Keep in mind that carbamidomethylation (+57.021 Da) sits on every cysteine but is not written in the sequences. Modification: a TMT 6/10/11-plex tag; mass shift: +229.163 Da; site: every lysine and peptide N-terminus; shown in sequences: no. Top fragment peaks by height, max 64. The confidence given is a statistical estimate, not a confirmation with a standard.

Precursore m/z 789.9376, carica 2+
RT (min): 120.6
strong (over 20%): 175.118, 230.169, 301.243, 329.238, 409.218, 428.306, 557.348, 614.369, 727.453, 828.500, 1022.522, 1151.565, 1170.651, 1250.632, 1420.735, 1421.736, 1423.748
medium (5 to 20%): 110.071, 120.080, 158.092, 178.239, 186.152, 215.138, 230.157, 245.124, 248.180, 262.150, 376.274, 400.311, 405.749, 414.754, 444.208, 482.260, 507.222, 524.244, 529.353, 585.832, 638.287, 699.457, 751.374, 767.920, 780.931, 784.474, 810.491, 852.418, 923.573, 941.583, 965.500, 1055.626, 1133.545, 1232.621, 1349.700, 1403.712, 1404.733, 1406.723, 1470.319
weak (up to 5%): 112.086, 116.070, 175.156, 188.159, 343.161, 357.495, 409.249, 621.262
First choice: VVEGLTINDFSR
Estimated confidence: 99%
Alternative assignments: none
Mods: only the fixed ones
Chemical formula: C67[13C]4H116N17[15N]O22
Mass error: -0.6 ppm
Bonds covered: 11 of 11
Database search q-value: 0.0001
Species: Felis catus
Measured neutral mass: 1577.861 Da
Explained peaks:
mz,ion
175.118,y(1)
262.150,y(2)
409.218,y(3)
524.244,y(4)
638.287,y(5)
751.374,y(6)
852.418,y(7)
965.500,y(8)
1022.522,y(9)
1151.565,y(10)
1250.632,y(11)
329.238,b(1)
428.306,b(2)
557.348,b(3)
614.369,b(4)
727.453,b(5)
828.500,b(6)
941.583,b(7)
1055.626,b(8)
1170.651,b(9)
158.092,y(1)-NH3
245.124,y(2)-NH3
507.222,y(4)-NH3
621.262,y(5)-NH3
1133.545,y(10)-H2O
1232.621,y(11)-H2O
810.491,b(6)-H2O
923.573,b(7)-H2O
301.243,a(1)
400.311,a(2)
529.353,a(3)
699.457,a(5)
780.931,prec-H2O 2+
215.138,int LT
343.161,int IND
444.208,int TIND
112.086,imm. R-NH3
120.080,imm. F
230.169,cleaved tag

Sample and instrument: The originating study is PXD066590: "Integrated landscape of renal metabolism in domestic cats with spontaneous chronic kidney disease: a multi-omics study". Biological source: Felis catus. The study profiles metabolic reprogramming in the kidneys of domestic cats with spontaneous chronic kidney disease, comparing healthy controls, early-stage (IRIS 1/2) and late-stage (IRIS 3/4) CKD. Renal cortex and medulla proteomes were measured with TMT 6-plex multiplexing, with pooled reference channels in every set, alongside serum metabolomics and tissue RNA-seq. The sample: material: kidney medulla. Enzymatic digestion was performed using trypsin. For these measurements the instrument was Orbitrap Fusion Lumos.